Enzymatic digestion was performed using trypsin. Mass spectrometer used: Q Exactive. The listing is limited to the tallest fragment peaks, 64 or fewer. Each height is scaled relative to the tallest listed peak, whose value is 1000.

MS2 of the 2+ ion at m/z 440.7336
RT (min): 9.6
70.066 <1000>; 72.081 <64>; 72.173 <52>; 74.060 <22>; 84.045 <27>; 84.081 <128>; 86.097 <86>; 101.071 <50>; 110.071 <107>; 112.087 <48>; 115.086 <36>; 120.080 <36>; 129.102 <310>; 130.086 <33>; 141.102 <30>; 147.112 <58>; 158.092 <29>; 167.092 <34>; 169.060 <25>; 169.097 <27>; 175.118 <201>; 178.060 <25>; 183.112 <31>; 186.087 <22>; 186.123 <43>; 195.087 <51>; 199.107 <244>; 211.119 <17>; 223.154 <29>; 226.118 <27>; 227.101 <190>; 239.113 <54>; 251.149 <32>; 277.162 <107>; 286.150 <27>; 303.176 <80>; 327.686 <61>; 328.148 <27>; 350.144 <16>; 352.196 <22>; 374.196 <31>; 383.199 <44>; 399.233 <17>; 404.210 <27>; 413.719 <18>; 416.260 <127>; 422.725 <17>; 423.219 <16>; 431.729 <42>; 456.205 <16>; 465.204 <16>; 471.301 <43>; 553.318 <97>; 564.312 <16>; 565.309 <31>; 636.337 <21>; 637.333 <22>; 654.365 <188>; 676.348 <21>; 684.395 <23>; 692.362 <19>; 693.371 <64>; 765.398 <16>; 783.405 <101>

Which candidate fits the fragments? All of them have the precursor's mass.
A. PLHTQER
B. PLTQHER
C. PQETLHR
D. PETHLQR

PETHLQR, labeled D. Matched fragment ions of the b and y series: 2 for A, 2 for B, 4 for C and 11 for D.

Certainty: very strong
Explained peaks: {"175.12": "y1", "303.18": "y2", "416.26": "y3", "553.32": "y4", "277.16": "y4^2", "654.37": "y5", "327.69": "y5^2", "783.41": "y6", "227.10": "b2", "328.15": "b3", "465.20": "b4", "158.09": "y1-NH3", "286.15": "y2-NH3", "399.23": "y3-NH3", "637.33": "y5-NH3", "765.40": "y6-H2O", "383.20": "y6-H2O^2", "199.11": "a2", "431.73": "parent-H2O^2", "211.12": "TH-CO internal", "223.15": "HL-CO internal", "239.11": "TH internal", "251.15": "HL internal", "352.20": "THL internal", "70.07": "imm P", "74.06": "imm T", "84.05": "imm E-H2O", "86.10": "imm L/I", "101.07": "imm Q", "110.07": "imm H", "112.09": "imm R-NH3"}